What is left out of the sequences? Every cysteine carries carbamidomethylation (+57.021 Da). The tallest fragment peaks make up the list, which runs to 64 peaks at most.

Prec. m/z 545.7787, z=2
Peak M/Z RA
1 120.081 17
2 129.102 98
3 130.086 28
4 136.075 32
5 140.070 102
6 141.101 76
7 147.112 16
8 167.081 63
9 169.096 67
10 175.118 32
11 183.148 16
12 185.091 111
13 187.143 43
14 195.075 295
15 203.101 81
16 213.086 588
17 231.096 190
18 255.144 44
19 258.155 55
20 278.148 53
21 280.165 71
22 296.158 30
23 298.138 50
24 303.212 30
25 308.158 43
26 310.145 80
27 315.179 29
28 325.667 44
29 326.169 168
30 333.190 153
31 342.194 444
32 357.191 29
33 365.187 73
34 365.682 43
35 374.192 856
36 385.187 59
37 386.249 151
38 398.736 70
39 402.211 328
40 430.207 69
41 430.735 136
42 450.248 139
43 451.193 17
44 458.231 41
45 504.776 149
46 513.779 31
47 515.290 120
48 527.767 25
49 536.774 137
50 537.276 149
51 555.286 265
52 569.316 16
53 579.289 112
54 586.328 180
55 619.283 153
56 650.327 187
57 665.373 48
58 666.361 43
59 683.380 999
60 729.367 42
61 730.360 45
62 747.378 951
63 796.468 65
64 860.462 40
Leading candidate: ETLPAEM(ox)RK [confident, 99%]
Elemental formula: C45H79N13O16S
Mass error: -5.5 ppm
Cleavages seen: 7 of 8
Precursor neutral mass: 1089.543 Da
Order not fixed by the main ion series: E1-T2
Assigned peaks:
y_1-18	129.102
y_1-17	130.086
int(PA-28)	141.101
y_1	147.112
int(PA)	169.096
a_2	203.101
b_2-18	213.086
b_2	231.096
int(PAE)	298.138
y_2	303.212
y_5^2	325.667
b_3-18	326.169
y_6-64^2	342.194
y_6-18^2	365.187
y_6-17^2	365.682
y_6^2	374.192
y_3-64	386.249
y_7-64^2	398.736
y_7^2	430.735
y_3	450.248
precursor-64^2	513.779
y_4-64	515.290
precursor-18^2	536.774
precursor-18^2 13C	537.276
y_4	579.289
y_5-64	586.328
y_5	650.327
y_6-64	683.380
y_6-18	729.367
y_6	747.378
y_7-64	796.468
y_7	860.462

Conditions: Organism(s): Homo sapiens. The fragments were produced by HCD.